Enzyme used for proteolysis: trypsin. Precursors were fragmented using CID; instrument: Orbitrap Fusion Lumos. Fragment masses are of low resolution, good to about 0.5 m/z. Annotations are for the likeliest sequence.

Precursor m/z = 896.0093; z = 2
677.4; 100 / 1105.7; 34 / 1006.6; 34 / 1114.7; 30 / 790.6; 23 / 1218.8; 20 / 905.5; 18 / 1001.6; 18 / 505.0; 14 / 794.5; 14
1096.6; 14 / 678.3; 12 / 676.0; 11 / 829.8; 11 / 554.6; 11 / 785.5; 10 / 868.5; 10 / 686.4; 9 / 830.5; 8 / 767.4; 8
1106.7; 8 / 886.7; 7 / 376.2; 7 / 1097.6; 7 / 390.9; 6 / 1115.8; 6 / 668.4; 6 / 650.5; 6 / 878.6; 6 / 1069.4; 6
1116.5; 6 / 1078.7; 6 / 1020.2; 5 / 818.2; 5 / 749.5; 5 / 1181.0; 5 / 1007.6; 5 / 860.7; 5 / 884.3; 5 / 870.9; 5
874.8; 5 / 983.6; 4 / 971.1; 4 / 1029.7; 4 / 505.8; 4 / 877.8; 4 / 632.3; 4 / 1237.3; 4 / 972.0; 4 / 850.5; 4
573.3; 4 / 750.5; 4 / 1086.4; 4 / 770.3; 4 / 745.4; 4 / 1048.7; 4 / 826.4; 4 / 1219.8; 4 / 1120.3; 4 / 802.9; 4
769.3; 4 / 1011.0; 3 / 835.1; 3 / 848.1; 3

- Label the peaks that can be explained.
  376.2 y1
677.4 y4
790.6 y5
905.5 y6
1006.6 y7
1105.7 y8
1218.8 y9
573.3 b6
686.4 b7
785.5 b8
1001.6 b10
1114.7 b11
668.4 b7-H2O
767.4 b8-H2O
868.5 b9-H2O
1096.6 b11-H2O
678.3 y4 M+1
1007.6 y7 M+1
1097.6 b11-H2O M+1
1106.7 y8 M+1
1115.8 b11 M+1
1219.8 y9 M+1

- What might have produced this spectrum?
    TGSVDIIVTDLPFGK(+229.16) (0.99)

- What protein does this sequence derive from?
  tRNA (guanine(6)-N(2))-methyltransferase THUMP3 (THUMPD3, Q9BV44), residues 397 to 411.

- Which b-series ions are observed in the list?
  b6, b7, b8, b10 and b11.

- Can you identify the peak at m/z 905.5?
  The peak at m/z 905.5 belongs to y6, i.e. the last 6 residues (DLPFGK), charge 1+.

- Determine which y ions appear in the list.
  y1, y4, y5, y6, y7, y8 and y9.